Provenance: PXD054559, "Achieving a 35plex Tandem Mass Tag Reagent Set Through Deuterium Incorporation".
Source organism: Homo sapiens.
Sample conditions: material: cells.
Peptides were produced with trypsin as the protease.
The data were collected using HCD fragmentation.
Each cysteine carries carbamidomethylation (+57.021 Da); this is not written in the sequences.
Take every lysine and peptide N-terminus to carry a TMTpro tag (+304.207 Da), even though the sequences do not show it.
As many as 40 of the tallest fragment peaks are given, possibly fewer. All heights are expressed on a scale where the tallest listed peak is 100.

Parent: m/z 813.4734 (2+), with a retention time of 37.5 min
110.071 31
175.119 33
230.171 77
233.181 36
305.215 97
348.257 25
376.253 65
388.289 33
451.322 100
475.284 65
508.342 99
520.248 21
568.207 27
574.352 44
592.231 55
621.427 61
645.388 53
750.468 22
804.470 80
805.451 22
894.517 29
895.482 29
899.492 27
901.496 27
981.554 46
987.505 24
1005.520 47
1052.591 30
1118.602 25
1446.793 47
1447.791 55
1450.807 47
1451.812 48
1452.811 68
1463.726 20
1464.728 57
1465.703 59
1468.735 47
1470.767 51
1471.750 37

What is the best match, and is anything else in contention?
ISQENEIGK (almost certain)

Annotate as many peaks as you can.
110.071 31 unassigned
175.119 33 unassigned
230.171 77 unassigned
233.181 36 unassigned
305.215 97 whole tag
348.257 25 unassigned
376.253 65 unassigned
388.289 33 unassigned
451.322 100 y1
475.284 65 unassigned
508.342 99 y2
520.248 21 unassigned
568.207 27 unassigned
574.352 44 unassigned
592.231 55 unassigned
621.427 61 y3
645.388 53 unassigned
750.468 22 y4
804.470 80 prec-18^2
805.451 22 unassigned
894.517 29 unassigned
895.482 29 unassigned
899.492 27 unassigned
901.496 27 unassigned
981.554 46 unassigned
987.505 24 b6-18
1005.520 47 b6
1052.591 30 unassigned
1118.602 25 b7
1446.793 47 unassigned
1447.791 55 unassigned
1450.807 47 unassigned
1451.812 48 unassigned
1452.811 68 unassigned
1463.726 20 unassigned
1464.728 57 unassigned
1465.703 59 unassigned
1468.735 47 unassigned
1470.767 51 unassigned
1471.750 37 unassigned

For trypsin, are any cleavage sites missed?
No.

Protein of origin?
Nibrin (NBN, O60934), residues 614 to 622.

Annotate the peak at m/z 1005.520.
m/z: 1005.520 | Ion: b6 | Description: the first 6 residues (ISQENE), charge 1+